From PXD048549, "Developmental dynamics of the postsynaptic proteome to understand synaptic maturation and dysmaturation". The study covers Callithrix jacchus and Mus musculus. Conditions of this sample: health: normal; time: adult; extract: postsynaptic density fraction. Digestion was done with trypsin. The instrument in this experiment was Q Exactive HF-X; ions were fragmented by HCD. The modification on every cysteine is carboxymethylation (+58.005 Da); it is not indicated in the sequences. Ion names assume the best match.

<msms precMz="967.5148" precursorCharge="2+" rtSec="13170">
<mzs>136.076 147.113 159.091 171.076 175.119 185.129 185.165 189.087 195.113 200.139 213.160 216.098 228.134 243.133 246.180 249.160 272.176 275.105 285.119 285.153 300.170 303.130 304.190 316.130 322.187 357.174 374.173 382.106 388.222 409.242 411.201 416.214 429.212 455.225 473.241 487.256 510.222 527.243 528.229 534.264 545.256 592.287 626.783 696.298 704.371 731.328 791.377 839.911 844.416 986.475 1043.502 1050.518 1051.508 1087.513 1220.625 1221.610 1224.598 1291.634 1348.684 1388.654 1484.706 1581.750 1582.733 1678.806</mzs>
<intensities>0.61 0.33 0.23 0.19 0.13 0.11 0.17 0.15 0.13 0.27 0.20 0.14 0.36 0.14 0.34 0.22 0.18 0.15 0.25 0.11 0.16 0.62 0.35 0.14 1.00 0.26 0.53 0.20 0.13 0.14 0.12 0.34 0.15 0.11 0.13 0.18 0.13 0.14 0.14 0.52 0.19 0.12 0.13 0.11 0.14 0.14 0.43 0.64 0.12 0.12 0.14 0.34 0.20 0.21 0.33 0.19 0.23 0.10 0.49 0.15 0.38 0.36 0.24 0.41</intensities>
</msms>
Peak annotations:
mz,ion
175.119,y1
185.165,a2
213.160,b2
216.098,SAG internal
228.134,VGA internal
285.153,VGAG internal
322.187,y2
374.173,b3
473.241,y9-H2O(2+)
487.256,b4
534.264,y4
704.371,y6
1050.518,y10
1220.625,y12
1348.684,y14
Suggested sequence: VICLVGAGISTSAGIPDFR [0.90]
PTMs: only the fixed ones; Molecular formula: C85H140N22O27S; Calculated monoisotopic mass: 1932.9979 Da; Error: +8.9 ppm; Intensity explained: 30%; Bonds covered: 10 of 18; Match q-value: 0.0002; Precursor neutral mass: 1933.015 Da; Stretches of unproven order: V1-I2, G6-A7, G8-I9, S10-A13, G14-I15, P16-D17